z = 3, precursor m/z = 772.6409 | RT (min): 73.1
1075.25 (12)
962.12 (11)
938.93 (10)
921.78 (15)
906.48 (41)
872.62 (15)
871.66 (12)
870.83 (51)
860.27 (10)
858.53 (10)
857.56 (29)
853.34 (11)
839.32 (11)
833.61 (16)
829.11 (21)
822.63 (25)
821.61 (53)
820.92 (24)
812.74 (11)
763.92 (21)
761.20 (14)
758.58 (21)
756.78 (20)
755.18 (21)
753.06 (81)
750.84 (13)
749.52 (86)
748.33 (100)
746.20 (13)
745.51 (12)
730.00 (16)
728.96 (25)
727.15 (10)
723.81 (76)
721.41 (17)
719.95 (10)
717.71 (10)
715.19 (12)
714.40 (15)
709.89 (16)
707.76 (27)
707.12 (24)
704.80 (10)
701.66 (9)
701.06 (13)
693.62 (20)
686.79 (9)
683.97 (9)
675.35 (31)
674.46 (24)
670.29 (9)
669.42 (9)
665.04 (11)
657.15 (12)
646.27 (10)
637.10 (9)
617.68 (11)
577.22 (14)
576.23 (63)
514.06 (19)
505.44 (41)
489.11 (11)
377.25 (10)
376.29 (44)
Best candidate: (tmt)-EGS(ph)EFS(ph)FS(ph)DGEVAEK(tmt) 90%
Modifications: a TMT 6/10/11-plex tag on the N-terminus, phosphorylation on S3, phosphorylation on S6, phosphorylation on S8 and a TMT 6/10/11-plex tag on K15; Explained intensity: 30%; Cleavages seen: 5 of 14; Source protein: Serine/threonine-protein kinase RIO2 (RIOK2, Q9BVS4); Protein positions: 330-344; Precursor neutral mass: 2314.901 Da
Interpreted peaks: y1 (376.29), y2 (505.44), y3 (576.23), y4 (675.35), b10²⁺ (756.78), b11²⁺ (821.61), b12²⁺ (870.83), b13²⁺ (906.48), b10-H3PO4²⁺ (707.76), b13-H3PO4²⁺ (857.56), b14-H3PO4²⁺ (921.78), y1 M+1 (377.25), y3 M+1 (577.22)

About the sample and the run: The sample analysed here came from Homo sapiens. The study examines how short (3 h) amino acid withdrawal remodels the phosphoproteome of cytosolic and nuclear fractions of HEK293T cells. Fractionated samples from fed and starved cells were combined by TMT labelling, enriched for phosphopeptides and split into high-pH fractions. Recorded for this sample: strain: HEK293T; material: cells; extract: phosphopeptide enrichment (Fe-NTA); fraction: 3. Proteins were proteolysed with trypsin. Tandem mass spectra were obtained on Orbitrap Fusion Lumos by means of CID fragmentation. Fragment masses are of low resolution, good to about 0.5 m/z.